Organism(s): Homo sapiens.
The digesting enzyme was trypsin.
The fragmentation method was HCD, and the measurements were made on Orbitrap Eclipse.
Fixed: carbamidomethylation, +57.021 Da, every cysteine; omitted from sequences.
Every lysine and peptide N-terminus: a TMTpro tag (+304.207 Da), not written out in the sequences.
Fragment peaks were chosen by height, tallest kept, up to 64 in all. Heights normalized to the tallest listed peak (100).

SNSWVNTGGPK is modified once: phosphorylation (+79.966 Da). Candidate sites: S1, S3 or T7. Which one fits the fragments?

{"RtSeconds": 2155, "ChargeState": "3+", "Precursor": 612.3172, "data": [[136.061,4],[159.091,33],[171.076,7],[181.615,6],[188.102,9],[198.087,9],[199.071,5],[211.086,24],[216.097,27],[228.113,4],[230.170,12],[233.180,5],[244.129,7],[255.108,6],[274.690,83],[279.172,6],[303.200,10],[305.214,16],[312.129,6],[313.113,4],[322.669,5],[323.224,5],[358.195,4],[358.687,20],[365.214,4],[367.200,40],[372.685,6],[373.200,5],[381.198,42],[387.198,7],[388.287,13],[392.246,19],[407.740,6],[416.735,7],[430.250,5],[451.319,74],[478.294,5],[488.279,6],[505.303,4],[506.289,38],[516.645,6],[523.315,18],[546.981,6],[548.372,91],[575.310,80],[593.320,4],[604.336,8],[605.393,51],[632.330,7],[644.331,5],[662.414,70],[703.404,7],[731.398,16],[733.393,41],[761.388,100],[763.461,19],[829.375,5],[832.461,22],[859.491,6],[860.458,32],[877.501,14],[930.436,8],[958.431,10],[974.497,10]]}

The peptide is SNS[Phospho]WVNTGGPK, with the modification on S3. S3, not S1, is consistent with b_1 at 392.246 and b_2 at 506.289. What is seen for y_5 at 763.461, y_6 at 877.501 and b_5 at 958.431 fits S3 and does not fit T7.

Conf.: 99%
Matched peaks: [(761.388, "b_4-H3PO4"), (548.372, "y_2"), (274.690, "y_2(2+)"), (575.310, "b_3-H3PO4"), (451.319, "y_1"), (662.414, "y_4"), (605.393, "y_3"), (506.289, "b_2"), (159.091, "Imm-W"), (860.458, "b_5-H3PO4"), (216.097, "internal NT"), (763.461, "y_5"), (392.246, "b_1"), (305.214, "cleaved tag"), (877.501, "y_6"), (303.200, "y_3(2+)"), (974.497, "b_6-H3PO4"), (958.431, "b_5"), (198.087, "internal NT-H2O"), (188.102, "internal NT-CO"), (930.436, "a_5"), (859.491, "y_6-H2O"), (488.279, "b_2-H2O"), (430.250, "y_6-H2O(2+)"), (478.294, "a_2")]